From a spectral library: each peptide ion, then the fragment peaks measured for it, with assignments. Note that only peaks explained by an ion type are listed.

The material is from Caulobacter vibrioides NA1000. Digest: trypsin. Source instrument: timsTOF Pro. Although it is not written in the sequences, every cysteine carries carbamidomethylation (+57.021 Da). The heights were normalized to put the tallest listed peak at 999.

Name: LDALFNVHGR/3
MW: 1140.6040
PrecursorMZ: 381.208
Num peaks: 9
300.155 184 b3
369.204 138 y3
457.254 74 y8(2+)
468.271 37 y4
498.248 87 int(FNVH)
565.282 336 y5-NH3
582.312 999 y5
729.379 388 y6
842.458 87 y7
Probability: 99%

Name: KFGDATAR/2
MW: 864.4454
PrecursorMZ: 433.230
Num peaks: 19
246.155 12 y2
258.158 21 b2-H2O
259.141 13 b2-NH3
276.173 19 b2
330.171 30 y3-NH3
347.203 27 y3
391.160 26 int(FGDA)
400.229 29 y4-H2O
401.211 43 y4-NH3
418.241 331 y4
431.193 11 b4-NH3
516.242 32 y5-NH3
519.251 12 b5
533.269 88 y5
590.288 872 y6
620.306 13 b6
719.337 82 y7-H2O
737.358 999 y7
865.449 118 prec
Probability: 99%

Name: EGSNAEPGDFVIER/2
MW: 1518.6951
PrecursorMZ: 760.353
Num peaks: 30
256.096 21 b3-H2O
270.110 21 int(PGD)
274.102 31 b3
304.165 17 y2
315.128 16 int(NAE)
370.135 106 b4-H2O
371.122 110 b4-NH3
388.142 42 b4
417.246 74 y3
441.172 308 b5-H2O
442.159 175 b5-NH3
459.184 171 b5
516.314 73 y4
560.230 80 a6
566.779 17 y10(2+)
570.215 66 b6-H2O
571.198 164 b6-NH3
588.224 154 b6
623.803 14 y11(2+)
663.380 121 y5
742.295 40 b8
751.354 28 prec-H2O(2+)
751.852 52 prec-NH3(2+)
835.431 105 y7
915.464 24 y8-NH3
932.484 999 y8
1043.518 14 y9-H2O
1061.528 237 y9
1132.583 13 y10
1519.706 180 prec
Probability: 99%

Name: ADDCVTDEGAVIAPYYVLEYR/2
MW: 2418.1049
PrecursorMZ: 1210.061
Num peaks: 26
302.093 30 b3
338.183 103 y2
467.225 138 y3
533.202 23 a5
561.198 80 b5
580.312 86 y4
644.246 31 b6-H2O
662.241 41 b6
679.376 89 y5
777.269 40 b7
878.321 29 a8
888.298 19 b8-H2O
906.315 117 b8
945.322 34 b9-H2O
1005.501 20 y7
1016.352 87 b10-H2O
1034.370 174 b10
1102.562 131 y8
1133.446 168 b11
1173.598 410 y9
1246.518 108 b12
1286.673 68 y10
1317.558 127 b13
1385.759 91 y11
1513.815 64 y13
2419.112 999 prec
Probability: 99%

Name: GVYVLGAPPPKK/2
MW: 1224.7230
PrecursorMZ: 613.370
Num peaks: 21
270.182 24 int(VLG)
320.158 202 b3
323.205 36 int(PPK)
372.260 43 y3
391.235 114 a4
404.261 33 y8(2+)
419.229 324 b4
420.258 53 int(PPPK)
433.246 38 int(YVLG)
469.313 279 y4
532.312 136 b5
535.320 41 y10(2+)
566.367 999 y5
589.336 25 b6
632.378 66 a7
637.403 271 y6
642.363 38 b7-H2O
660.378 32 b7
694.425 726 y7
807.509 612 y8
906.575 303 y9
Probability: 99%